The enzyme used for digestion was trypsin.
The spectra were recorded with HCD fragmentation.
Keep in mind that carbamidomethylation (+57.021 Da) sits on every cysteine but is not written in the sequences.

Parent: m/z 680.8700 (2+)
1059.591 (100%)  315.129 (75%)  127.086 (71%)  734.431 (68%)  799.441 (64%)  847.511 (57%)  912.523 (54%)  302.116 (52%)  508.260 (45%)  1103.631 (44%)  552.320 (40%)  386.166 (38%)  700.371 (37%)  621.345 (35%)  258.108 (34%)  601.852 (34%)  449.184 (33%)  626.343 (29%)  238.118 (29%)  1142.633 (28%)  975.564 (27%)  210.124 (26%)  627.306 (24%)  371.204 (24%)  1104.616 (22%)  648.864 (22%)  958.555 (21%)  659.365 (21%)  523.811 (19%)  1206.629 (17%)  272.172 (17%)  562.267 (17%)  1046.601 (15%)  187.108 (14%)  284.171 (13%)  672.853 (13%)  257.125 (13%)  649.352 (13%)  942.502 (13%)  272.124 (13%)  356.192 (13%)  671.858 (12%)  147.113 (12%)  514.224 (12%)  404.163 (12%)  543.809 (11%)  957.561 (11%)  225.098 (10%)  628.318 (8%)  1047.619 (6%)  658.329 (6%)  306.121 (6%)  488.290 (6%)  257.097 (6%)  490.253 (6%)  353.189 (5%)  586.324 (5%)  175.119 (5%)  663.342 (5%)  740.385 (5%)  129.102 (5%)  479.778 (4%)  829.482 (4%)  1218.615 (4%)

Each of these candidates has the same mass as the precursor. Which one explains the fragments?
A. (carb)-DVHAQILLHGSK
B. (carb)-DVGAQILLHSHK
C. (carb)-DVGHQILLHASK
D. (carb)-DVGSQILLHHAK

B, peptide (carb)-DVGAQILLHSHK. Count the b and y ions that match: 5 for A, 20 for B, 8 for C and 8 for D.

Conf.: 99%
Fragment assignments: 315.13 is b3, 734.43 is y6, 847.51 is y7, 508.26 is y4, 1103.63 is y10, 552.32 is y10++, 386.17 is b4, 621.35 is y5, 258.11 is b2, 601.85 is y11++, 975.56 is y8, 627.31 is b6, 371.20 is y3, 958.56 is y8-NH3, 523.81 is y9++, 1046.60 is y9, 284.17 is y2, 257.13 is int GAQ, 356.19 is int VGAQ, 671.86 is parent-H2O++, 147.11 is y1, 514.22 is b5, 543.81 is y10-NH3++, 957.56 is y8-H2O, 225.10 is int HS, 488.29 is y8++, 490.25 is y4-H2O, 353.19 is y3-H2O, 740.39 is b7, 129.10 is y1-H2O, 479.78 is y8-NH3++